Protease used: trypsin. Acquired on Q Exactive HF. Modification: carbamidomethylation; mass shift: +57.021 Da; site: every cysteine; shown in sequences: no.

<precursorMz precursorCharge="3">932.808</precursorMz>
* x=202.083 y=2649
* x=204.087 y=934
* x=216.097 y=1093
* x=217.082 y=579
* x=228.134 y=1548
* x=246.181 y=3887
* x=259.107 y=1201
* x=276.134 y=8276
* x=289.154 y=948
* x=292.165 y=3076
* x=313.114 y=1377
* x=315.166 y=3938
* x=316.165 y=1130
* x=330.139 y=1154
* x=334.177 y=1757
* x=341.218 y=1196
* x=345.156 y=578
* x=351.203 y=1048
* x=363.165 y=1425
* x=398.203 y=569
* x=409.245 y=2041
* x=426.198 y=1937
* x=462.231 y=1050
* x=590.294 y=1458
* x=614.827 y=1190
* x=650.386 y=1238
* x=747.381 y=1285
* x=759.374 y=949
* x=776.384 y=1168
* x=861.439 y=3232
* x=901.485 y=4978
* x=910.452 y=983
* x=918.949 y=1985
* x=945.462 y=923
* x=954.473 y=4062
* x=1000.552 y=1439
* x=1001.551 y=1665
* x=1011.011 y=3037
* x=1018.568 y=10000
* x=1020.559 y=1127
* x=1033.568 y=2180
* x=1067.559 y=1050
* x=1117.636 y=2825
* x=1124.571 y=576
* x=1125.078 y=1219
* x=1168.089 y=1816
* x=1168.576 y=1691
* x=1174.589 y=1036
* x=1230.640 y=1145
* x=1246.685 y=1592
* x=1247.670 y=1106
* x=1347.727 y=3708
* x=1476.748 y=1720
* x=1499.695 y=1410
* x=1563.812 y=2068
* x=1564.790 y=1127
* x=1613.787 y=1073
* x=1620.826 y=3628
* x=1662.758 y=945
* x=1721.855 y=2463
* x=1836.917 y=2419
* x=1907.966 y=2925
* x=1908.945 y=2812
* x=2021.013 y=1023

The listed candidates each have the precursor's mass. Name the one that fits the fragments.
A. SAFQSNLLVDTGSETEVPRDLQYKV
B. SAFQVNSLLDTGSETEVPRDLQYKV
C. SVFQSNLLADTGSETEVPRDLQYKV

Selected: C, SVFQSNLLADTGSETEVPRDLQYKV. How many b and y ions does each candidate match? 14 for A, 14 for B and 24 for C.

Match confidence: confident
Peak annotations: 202.08 -> int SN; 216.10 -> int QS; 217.08 -> int DT; 228.13 -> int NL; 246.18 -> y2; 276.13 -> int FQ; 292.17 -> int YK; 315.17 -> int SNL; 316.17 -> b3-H2O; 330.14 -> int QSN; 334.18 -> b3; 341.22 -> int NLL; 345.16 -> int FQS-H2O; 363.17 -> int FQS; 409.25 -> y3; 462.23 -> b4; 614.83 -> y10-H2O^2; 650.39 -> y5; 759.37 -> b7-NH3; 776.38 -> b7; 861.44 -> y15^2; 910.45 -> y16-NH3^2; 918.95 -> y16^2; 945.46 -> y17-H2O^2; 954.47 -> y17^2; 1000.55 -> y8-H2O; 1001.55 -> y8-NH3; 1011.01 -> y18^2; 1018.57 -> y8; 1067.56 -> y19^2; 1117.64 -> y9; 1124.57 -> y20^2; 1125.08 -> y20^2 M+1; 1168.09 -> y21^2; 1246.69 -> y10; 1347.73 -> y11; 1476.75 -> y12; 1563.81 -> y13; 1620.83 -> y14; 1662.76 -> b16-NH3; 1721.86 -> y15; 1836.92 -> y16; 1907.97 -> y17; 2021.01 -> y18